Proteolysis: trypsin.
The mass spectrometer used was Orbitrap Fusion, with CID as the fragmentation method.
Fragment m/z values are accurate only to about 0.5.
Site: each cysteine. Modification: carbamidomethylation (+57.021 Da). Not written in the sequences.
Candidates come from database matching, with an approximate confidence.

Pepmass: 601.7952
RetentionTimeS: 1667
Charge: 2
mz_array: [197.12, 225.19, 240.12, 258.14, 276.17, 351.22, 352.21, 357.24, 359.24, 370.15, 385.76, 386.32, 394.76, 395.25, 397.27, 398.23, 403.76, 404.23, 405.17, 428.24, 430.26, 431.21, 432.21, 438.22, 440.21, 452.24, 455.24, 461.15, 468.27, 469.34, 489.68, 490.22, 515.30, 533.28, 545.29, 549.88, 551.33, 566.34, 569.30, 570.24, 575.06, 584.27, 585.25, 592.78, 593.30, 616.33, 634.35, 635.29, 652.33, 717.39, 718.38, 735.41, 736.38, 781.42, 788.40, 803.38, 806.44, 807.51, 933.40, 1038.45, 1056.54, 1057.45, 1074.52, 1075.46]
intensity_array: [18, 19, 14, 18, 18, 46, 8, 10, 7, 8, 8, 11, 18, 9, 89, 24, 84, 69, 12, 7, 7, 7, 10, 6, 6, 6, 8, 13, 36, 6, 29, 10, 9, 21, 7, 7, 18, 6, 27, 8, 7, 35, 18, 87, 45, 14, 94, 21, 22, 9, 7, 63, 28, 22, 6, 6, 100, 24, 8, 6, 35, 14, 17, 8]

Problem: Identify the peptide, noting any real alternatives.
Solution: (pyro)-QIGDATTEKEK
Probability: 0.99

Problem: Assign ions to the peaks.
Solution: y2 +EK at 276.17, y3 +K at 404.23, y4 +E at 533.28, y5 +T at 634.35, y6 +T at 735.41, y7 +A at 806.44, y7++ at 403.76, y8++ +D at 461.15, y9++ +G at 489.68, b2 +(pyro)-QI at 225.19, b4 +GD at 397.27, b5 +A at 468.27, b6 +T at 569.30, b10 at 1056.54, y2-H2O at 258.14, y3-H2O at 386.32, y4-H2O at 515.30, y5-H2O at 616.33, y6-H2O at 717.39, y6-H2O++ at 359.24, y7-H2O at 788.40, y7-H2O++ at 394.76, y8-H2O++ at 452.24, y10-NH3 at 1074.52, b6-H2O at 551.33, b7-H2O at 652.33, b8-H2O at 781.42, b10-H2O at 1038.45, a2 at 197.12, a5 at 440.21, parent-H2O++ at 592.78, b4 iso1 at 398.23, y3 iso1 at 405.17, b5 iso1 at 469.34, b6 iso1 at 570.24, y5 iso1 at 635.29, y6 iso1 at 736.38, y7 iso1 at 807.51, b10 iso1 at 1057.45, y10-NH3 iso1 at 1075.46

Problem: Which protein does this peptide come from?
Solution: Crinkler (CRN) family protein (AB1Y20_007406, A0AB34IUX1), residues 59 to 69 (other genes whose proteins hold it: 3).